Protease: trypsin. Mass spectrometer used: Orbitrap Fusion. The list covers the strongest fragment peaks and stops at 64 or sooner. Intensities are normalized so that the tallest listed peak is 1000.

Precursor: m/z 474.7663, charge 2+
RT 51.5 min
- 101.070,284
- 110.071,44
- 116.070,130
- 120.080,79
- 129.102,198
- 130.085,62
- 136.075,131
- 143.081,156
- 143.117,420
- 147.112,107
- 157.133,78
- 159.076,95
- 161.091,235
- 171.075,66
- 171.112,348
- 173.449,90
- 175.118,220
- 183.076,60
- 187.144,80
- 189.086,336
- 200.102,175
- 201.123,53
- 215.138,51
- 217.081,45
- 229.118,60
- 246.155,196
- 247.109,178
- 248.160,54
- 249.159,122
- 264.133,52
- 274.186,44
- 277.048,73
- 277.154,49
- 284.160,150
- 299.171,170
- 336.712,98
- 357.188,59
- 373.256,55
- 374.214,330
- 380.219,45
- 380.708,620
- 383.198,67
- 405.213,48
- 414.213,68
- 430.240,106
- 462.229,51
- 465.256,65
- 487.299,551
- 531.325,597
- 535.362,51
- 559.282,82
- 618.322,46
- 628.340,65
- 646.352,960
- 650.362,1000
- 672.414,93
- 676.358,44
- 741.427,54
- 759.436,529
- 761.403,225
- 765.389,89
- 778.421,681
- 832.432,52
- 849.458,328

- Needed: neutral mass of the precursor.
  947.518 Da, i.e. (m/z − 1.00728) × 2.

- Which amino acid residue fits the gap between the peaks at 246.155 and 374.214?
  Observed 128.059, residue mass 128.059, matched to glutamine (Q).

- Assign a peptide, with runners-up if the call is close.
  VAQYLQAR (0.99)

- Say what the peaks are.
  650.362 is y5, 778.421 is y6, 487.299 is y4, 143.117 is a2, 171.112 is b2, 374.214 is y3, 849.458 is y7, 101.070 is immonium Q, 175.118 is y1, 246.155 is y2, 200.102 is internal AQ, 299.171 is b3, 136.075 is immonium Y, 249.159 is internal YL-CO, 357.188 is y3-NH3, 832.432 is y7-NH3, 462.229 is b4, 277.154 is internal YL, 405.213 is internal QYL

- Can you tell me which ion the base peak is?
  m/z 650.362 is identified as y5, representing the last 5 residues (YLQAR), charge 1+.

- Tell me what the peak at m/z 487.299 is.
  The m/z 487.299 peak is y4, meaning the last 4 residues (LQAR), charge 1+.

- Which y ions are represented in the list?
  y1, y2, y3, y4, y5, y6 and y7.